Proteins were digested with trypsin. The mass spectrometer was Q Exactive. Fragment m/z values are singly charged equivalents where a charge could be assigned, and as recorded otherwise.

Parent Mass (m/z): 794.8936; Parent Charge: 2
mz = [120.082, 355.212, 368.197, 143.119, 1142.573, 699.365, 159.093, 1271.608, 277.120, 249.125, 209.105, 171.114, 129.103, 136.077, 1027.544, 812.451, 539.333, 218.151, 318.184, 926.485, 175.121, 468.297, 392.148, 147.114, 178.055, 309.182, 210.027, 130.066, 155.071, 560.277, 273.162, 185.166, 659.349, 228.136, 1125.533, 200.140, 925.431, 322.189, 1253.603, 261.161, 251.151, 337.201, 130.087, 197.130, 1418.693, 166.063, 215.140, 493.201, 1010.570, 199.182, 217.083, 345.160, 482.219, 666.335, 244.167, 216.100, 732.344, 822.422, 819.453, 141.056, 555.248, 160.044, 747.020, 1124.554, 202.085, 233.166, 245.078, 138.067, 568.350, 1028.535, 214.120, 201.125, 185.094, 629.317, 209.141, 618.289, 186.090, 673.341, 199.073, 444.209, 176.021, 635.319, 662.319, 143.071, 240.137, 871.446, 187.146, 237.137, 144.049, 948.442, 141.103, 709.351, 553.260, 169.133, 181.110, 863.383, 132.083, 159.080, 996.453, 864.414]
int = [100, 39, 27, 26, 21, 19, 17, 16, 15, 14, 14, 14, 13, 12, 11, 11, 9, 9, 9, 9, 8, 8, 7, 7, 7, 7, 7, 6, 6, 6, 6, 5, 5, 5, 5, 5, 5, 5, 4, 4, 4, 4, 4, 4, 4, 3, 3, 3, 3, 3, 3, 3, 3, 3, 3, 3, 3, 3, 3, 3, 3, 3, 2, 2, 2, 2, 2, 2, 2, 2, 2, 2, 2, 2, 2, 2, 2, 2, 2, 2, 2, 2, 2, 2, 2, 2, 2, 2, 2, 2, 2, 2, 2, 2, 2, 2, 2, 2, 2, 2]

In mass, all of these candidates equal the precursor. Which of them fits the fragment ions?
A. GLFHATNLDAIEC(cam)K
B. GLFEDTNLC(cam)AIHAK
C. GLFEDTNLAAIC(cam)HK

(B)

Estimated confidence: 99%
Ions assigned:
* 120.082 = immonium F
* 355.212 = y3
* 143.119 = a2
* 1142.573 = y10
* 699.365 = y6
* 1271.608 = y11
* 277.120 = internal FE
* 249.125 = internal FE-CO
* 209.105 = internal HA
* 171.114 = b2
* 129.103 = y1-H2O
* 1027.544 = y9
* 812.451 = y7
* 539.333 = y5
* 218.151 = y2
* 318.184 = b3
* 468.297 = y4
* 392.148 = internal FED
* 147.114 = y1
* 228.136 = internal NL
* 200.140 = y2-H2O
* 322.189 = internal AIH
* 1253.603 = y11-H2O
* 261.161 = internal LF
* 251.151 = internal IH
* 337.201 = y3-H2O
* 130.087 = y1-NH3
* 1418.693 = y12
* 217.083 = internal DT
* 345.160 = internal LC(cam)A
* 482.219 = internal C(cam)AIH
* 216.100 = internal TN
* 1124.554 = y10-H2O
* 233.166 = internal LF-CO
* 245.078 = internal ED
* 201.125 = y2-NH3
* 199.073 = internal DT-H2O
* 444.209 = internal DTNL
* 181.110 = internal HA-CO